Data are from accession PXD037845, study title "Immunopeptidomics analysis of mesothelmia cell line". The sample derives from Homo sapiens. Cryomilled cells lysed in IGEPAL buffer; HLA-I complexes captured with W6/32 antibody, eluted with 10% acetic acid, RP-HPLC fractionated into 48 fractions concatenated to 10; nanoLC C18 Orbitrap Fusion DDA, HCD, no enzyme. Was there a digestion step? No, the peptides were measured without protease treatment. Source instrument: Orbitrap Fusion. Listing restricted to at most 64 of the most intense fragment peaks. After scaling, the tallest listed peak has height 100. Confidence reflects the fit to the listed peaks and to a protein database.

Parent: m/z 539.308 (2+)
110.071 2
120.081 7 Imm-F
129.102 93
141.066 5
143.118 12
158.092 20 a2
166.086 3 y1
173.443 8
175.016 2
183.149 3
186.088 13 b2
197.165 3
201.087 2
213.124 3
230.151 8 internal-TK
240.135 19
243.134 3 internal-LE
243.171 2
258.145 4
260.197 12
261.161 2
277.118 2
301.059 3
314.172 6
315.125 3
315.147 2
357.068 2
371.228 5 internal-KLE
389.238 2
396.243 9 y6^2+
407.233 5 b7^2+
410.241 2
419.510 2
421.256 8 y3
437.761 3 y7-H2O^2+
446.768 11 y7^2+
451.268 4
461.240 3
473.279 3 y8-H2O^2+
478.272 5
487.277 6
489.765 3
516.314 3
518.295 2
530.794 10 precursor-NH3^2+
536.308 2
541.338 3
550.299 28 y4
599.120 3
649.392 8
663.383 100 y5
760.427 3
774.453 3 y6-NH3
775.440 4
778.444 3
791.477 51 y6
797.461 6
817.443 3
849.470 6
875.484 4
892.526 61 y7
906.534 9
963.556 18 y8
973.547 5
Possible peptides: {"NATKLERVF": "confident"}
Modified residues: none
Chemical formula: C48H80N14O14
Theoretical neutral mass: 1076.5978 Da
Matched intensity: 57%
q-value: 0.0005
From protein: DDB1- and CUL4-associated factor 13 (DCAF13, Q9NV06)
Protein positions: 46-54
Precursor neutral mass: 1076.601 Da
Apparently also in the isolation window: KVAELFEKL [z=2] - 260.197 y2, 389.238 y3, 536.308 y4, 541.338 b5, 649.392 y5, 817.443 b7, 849.470 y7